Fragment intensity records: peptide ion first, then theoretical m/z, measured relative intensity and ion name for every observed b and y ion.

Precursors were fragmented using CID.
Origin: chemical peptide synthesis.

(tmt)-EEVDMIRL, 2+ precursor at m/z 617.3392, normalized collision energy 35
946.475 → 12 b6
875.466 → 7 y7
833.391 → 22 b5
746.423 → 10 y6
702.351 → 100 b4
647.354 → 2 y5
587.324 → 7 b3
551.792 → 24 b7²⁺
532.328 → 85 y4
488.255 → 12 b2
401.287 → 5 y3
359.213 → 7 b1

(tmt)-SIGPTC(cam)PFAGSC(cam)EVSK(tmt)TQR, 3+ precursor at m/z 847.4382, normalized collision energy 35
1695.869 → 15 y13
1593.724 → 15 b13
1451.747 → 10 y11
1380.710 → 30 y10
1323.689 → 15 y9
1304.651 → 10 b11
1236.657 → 15 y8
1217.619 → 15 b10
1183.598 → 100 b18²⁺
1160.597 → 30 b9
1119.569 → 35 b17²⁺
1112.556 → 85 y18²⁺
1089.560 → 30 b8
1076.626 → 25 y7
1069.045 → 45 b16²⁺
1056.014 → 95 y17²⁺
1027.503 → 95 y16²⁺
947.584 → 30 y6
928.453 → 35 y14²⁺
799.912 → 55 y12²⁺
761.483 → 30 y4
726.377 → 35 y11²⁺
690.859 → 65 y10²⁺
685.408 → 55 b5
662.348 → 45 y9²⁺
618.832 → 10 y8²⁺
584.361 → 20 b4
538.817 → 15 y7²⁺
487.308 → 55 b3
474.295 → 30 y6²⁺
430.286 → 55 b2
424.761 → 20 y5²⁺
404.225 → 15 y3
317.202 → 40 b1
303.178 → 5 y2

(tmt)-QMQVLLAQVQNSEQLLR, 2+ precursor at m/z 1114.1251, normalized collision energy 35
1940.047 → 3 b15
1870.021 → 19 y16
1826.963 → 3 b14
1738.981 → 17 y15
1698.905 → 7 b13
1610.922 → 23 y14
1569.862 → 2 b12
1511.854 → 66 y13
1482.830 → 5 b11
1398.770 → 70 y12
1368.787 → 11 b10
1285.686 → 100 y11
1240.729 → 25 b9
1214.649 → 51 y10
1141.660 → 33 b8
1086.590 → 41 y9
1013.602 → 62 b7
987.522 → 33 y8
942.564 → 87 b6
935.514 → 2 y16²⁺
859.463 → 19 y7
829.480 → 97 b5
745.420 → 10 y6
716.396 → 72 b4
699.889 → 1 y12²⁺
658.388 → 3 y5
643.347 → 1 y11²⁺
617.328 → 72 b3
529.346 → 14 y4
489.269 → 22 b2
401.287 → 1 y3
358.229 → 16 b1

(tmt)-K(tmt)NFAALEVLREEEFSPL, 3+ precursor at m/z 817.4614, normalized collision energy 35
1531.800 → 1 y13
1460.763 → 1 y12
1347.679 → 3 y11
1232.740 → 2 b7
1218.636 → 3 y10
1119.568 → 4 y9
1111.615 → 100 b15²⁺
1103.698 → 63 b6
1068.099 → 52 b14²⁺
1006.484 → 4 y8
994.565 → 25 b13²⁺
990.614 → 2 b5
930.043 → 16 b12²⁺
865.522 → 4 b11²⁺
801.922 → 2 y14²⁺
801.001 → 3 b10²⁺
722.950 → 4 b9²⁺
701.471 → 1 b2
666.408 → 7 b8²⁺
616.874 → 10 b7²⁺
552.352 → 4 b6²⁺
495.810 → 10 b5²⁺
460.292 → 7 b4²⁺
424.773 → 4 b3²⁺
316.187 → 6 y3
229.155 → 3 y2

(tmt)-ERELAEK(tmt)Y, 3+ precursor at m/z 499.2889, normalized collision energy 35
981.545 → 10 y6
957.520 → 7 b6
852.503 → 26 y5
828.478 → 7 b5
757.441 → 5 b4
739.419 → 48 y4
668.382 → 57 y3
657.893 → 10 b7²⁺
644.357 → 10 b3
569.327 → 12 y7²⁺
539.339 → 98 y2
515.314 → 5 b2
479.264 → 100 b6²⁺
414.742 → 21 b5²⁺
379.224 → 21 b4²⁺
370.213 → 7 y4²⁺
359.213 → 7 b1
322.682 → 86 b3²⁺
258.161 → 24 b2²⁺
182.081 → 7 y1

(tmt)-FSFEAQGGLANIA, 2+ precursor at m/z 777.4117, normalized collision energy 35
1237.641 → 50 b10
1166.604 → 75 b9
1053.520 → 25 b8
939.477 → 100 b6
811.419 → 25 b5
743.405 → 25 y8
740.382 → 50 b4
615.346 → 25 y7
611.339 → 25 b3

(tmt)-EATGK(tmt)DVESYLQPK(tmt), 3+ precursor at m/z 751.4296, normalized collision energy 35
1779.953 → 2 b12
1651.894 → 2 b11
1288.715 → 1 b8
1192.677 → 14 y8
1159.672 → 1 b7
1093.609 → 5 y7
1060.604 → 2 b6
964.567 → 13 y6
947.538 → 16 y13²⁺
939.006 → 2 b13²⁺
912.019 → 4 y12²⁺
890.480 → 100 b12²⁺
877.534 → 8 y5
861.496 → 6 y11²⁺
826.451 → 57 b11²⁺
769.909 → 36 b10²⁺
714.471 → 12 y4
688.377 → 21 b9²⁺
644.861 → 45 b8²⁺
601.387 → 9 y3
580.340 → 12 b7²⁺
531.298 → 27 b3
530.806 → 66 b6²⁺
473.328 → 78 y2
430.250 → 4 b2
376.276 → 11 y1
359.213 → 6 b1

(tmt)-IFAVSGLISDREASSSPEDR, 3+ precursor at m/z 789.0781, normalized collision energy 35
1849.986 → 3 b16
1388.810 → 1 b11
1232.709 → 20 b10
1133.518 → 3 y10
1117.682 → 3 b9
1096.058 → 100 b19²⁺
1038.544 → 75 b18²⁺
1030.650 → 12 b8
1011.990 → 63 y19²⁺
977.417 → 9 y9
974.023 → 3 b17²⁺
938.456 → 15 y18²⁺
925.497 → 24 b16²⁺
917.566 → 20 b7
902.937 → 8 y17²⁺
881.980 → 9 b15²⁺
853.403 → 11 y16²⁺
848.374 → 13 y8
838.464 → 8 b14²⁺
809.887 → 5 y15²⁺
804.482 → 13 b6
794.948 → 5 b13²⁺
777.337 → 11 y7
759.430 → 15 b12²⁺
747.460 → 8 b5
724.834 → 3 y13²⁺
694.909 → 11 b11²⁺
690.305 → 6 y6
668.292 → 3 y12²⁺
660.428 → 17 b4
624.776 → 2 y11²⁺
603.273 → 6 y5
567.263 → 64 y10²⁺
561.360 → 16 b3
516.241 → 7 y4
490.323 → 11 b2
489.212 → 2 y9²⁺
343.254 → 14 b1
290.146 → 16 y2

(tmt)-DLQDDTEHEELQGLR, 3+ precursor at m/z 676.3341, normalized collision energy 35
1211.601 → 2 y10
1183.543 → 2 b8
1110.554 → 5 y9
1046.484 → 67 b7
981.511 → 31 y8
926.942 → 8 b14²⁺
917.441 → 16 b6
870.400 → 24 b13²⁺
844.452 → 94 y7
841.889 → 30 b12²⁺
816.394 → 72 b5
785.361 → 1 y13²⁺
777.860 → 15 b11²⁺
721.331 → 61 y12²⁺
715.410 → 69 y6
701.367 → 55 b4
663.818 → 28 y11²⁺
656.796 → 43 b9²⁺
606.304 → 50 y10²⁺
592.275 → 52 b8²⁺
586.367 → 52 y5
555.781 → 5 y9²⁺
491.259 → 100 y8²⁺
473.283 → 26 y4
458.281 → 9 b2
345.224 → 22 y3
288.203 → 2 y2